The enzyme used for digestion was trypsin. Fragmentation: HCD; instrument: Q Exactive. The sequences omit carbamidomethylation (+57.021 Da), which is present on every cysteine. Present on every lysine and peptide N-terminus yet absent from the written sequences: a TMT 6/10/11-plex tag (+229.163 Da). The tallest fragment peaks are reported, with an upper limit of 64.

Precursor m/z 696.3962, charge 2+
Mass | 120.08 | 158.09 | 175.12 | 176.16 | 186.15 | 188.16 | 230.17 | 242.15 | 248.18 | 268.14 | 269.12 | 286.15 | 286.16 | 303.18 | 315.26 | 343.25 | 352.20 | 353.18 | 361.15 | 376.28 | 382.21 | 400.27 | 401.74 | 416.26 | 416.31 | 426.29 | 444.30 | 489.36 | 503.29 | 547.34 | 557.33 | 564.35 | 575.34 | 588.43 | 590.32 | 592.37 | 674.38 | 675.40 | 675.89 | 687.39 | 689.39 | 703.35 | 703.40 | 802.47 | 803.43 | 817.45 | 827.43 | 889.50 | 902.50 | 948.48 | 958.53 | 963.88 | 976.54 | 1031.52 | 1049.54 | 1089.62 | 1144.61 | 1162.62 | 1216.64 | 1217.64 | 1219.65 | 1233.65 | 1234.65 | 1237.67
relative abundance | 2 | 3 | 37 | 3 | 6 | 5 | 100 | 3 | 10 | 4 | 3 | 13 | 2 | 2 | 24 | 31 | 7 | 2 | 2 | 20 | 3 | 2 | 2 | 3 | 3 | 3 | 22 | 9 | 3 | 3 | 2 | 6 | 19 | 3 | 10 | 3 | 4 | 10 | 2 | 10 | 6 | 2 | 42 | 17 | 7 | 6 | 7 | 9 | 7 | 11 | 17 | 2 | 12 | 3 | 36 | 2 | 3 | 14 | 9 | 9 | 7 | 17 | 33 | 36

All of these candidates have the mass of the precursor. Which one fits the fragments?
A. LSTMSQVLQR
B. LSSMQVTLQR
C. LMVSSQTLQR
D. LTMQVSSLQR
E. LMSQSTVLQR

D
b and y ions matched to peaks: 7 for A, 7 for B, 7 for C, 16 for D and 10 for E.

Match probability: 99%
Identified fragments: y1+ (175.12), y2+ (303.18), y3+ (416.26), y4+ (503.29), y5+ (590.32), y6+ (689.39), y7+ (817.45), y9+ (1049.54), b1+ (343.25), b2+ (444.30), b3+ (575.34), b4+ (703.40), b5+ (802.47), b6+ (889.50), b7+ (976.54), b8+ (1089.62), y1-NH3+ (158.09), y2-NH3+ (286.15), b2-H2O+ (426.29), b3-H2O+ (557.33), b7-H2O+ (958.53), a1+ (315.26), a2+ (416.31), a3+ (547.34), a4+ (675.40), p-H2O++ (687.39), internal LQ (242.15), internal TMQ (361.15), tag ion (230.17)